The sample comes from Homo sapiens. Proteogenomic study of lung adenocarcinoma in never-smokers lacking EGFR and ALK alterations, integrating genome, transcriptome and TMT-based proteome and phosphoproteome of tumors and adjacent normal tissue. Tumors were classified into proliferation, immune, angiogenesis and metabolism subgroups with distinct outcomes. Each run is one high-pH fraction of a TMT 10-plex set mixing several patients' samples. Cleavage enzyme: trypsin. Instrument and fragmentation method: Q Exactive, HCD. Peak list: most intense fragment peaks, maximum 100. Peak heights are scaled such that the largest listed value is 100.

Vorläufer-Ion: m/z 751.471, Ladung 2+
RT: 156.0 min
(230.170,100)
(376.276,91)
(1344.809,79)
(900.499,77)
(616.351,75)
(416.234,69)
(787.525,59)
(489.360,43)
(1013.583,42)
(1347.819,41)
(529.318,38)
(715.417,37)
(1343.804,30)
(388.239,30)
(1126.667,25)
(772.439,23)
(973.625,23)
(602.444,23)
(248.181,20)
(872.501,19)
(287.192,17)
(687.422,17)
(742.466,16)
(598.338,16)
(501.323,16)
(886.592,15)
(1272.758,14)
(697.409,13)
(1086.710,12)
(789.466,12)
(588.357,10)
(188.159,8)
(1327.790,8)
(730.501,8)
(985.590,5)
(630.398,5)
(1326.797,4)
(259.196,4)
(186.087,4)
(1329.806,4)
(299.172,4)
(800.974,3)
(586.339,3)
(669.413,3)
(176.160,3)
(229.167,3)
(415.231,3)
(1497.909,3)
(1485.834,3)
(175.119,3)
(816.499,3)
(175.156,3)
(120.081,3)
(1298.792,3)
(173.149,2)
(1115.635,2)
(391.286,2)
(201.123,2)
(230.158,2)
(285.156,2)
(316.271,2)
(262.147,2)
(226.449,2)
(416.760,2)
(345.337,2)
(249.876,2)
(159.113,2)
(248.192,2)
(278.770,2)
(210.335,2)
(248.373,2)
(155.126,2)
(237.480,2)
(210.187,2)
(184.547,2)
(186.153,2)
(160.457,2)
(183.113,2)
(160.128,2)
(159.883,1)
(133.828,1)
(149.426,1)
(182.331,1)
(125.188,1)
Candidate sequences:
* (tmt)-GELSVGQLLK(tmt)	99%
Modifications: a TMT 6/10/11-plex tag on the N-terminus and a TMT 6/10/11-plex tag on K10; Elemental formula: C62[13C]8H122N14[15N]2O19; Calculated monoisotopic mass: 1500.9281 Da; Bonds covered: 9 of 9; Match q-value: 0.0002; Protein: Acyl-coenzyme A thioesterase 11 (ACOT11, Q8WXI4); Taxon: Homo sapiens; Observed mass: 1500.927 Da
Annotation: internal-LS-H2O = 183.11 | internal-GQ = 186.09 | internal-LS = 201.12 | cleaved tag = 230.17 | a1 = 259.20 | internal-VGQ = 285.16 | b1 = 287.19 | internal-GQL = 299.17 | y1 = 376.28 | a2 = 388.24 | b2 = 416.23 | y2 = 489.36 | a3 = 501.32 | b3 = 529.32 | a4 = 588.36 | b4-H2O = 598.34 | y3 = 602.44 | b4 = 616.35 | a5 = 687.42 | b5-H2O = 697.41 | b5 = 715.42 | y4 = 730.50 | parent-H2O++ = 742.47 | b6 = 772.44 | y5 = 787.53 | a7 = 872.50 | y6 = 886.59 | b7 = 900.50 | y7 = 973.63 | a8 = 985.59 | b8 = 1013.58 | y8 = 1086.71 | b9 = 1126.67